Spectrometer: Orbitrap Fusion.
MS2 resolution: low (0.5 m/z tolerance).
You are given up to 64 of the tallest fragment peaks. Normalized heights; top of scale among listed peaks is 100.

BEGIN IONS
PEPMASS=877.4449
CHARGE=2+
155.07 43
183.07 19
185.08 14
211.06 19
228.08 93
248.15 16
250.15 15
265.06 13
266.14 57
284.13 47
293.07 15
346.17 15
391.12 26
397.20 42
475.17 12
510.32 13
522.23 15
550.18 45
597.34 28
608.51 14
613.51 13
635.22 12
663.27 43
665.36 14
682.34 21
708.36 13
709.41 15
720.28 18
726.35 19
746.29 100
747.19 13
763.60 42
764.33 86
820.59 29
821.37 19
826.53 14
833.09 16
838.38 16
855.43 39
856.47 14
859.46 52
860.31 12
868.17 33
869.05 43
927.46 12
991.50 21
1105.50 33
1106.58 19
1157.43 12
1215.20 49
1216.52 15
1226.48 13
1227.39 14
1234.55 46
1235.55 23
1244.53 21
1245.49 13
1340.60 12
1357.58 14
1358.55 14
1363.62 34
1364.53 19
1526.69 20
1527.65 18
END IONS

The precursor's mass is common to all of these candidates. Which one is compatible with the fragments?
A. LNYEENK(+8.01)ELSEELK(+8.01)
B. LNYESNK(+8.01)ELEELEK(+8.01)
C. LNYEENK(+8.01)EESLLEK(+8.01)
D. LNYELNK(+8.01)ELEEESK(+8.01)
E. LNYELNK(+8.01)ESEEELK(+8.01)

C. Number of matched b and y ions: 16 for A, 13 for B, 20 for C, 10 for D and 13 for E.

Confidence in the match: 99%
Peak annotations:
- 155.07: y1
- 211.06: b2-NH3
- 228.08: b2
- 266.14: y2-H2O
- 284.13: y2
- 391.12: b3
- 397.20: y3
- 510.32: y4
- 597.34: y5
- 682.34: y11++
- 708.36: y6-H2O
- 709.41: y6-NH3
- 726.35: y6
- 746.29: b6-NH3
- 747.19: b6-NH3 isotope
- 764.33: y12++
- 838.38: y7-NH3
- 855.43: y7
- 856.47: y7 isotope
- 868.17: precursor-H2O++
- 991.50: y8
- 1105.50: y9
- 1106.58: y9 isotope
- 1157.43: b9
- 1216.52: a10 or y10-H2O
- 1226.48: b10-H2O
- 1227.39: b10-NH3
- 1234.55: y10
- 1235.55: y10 isotope
- 1244.53: b10
- 1245.49: b10 isotope
- 1340.60: b11-NH3
- 1357.58: b11
- 1358.55: b11 isotope
- 1363.62: y11
- 1364.53: y11 isotope
- 1526.69: y12
- 1527.65: y12 isotope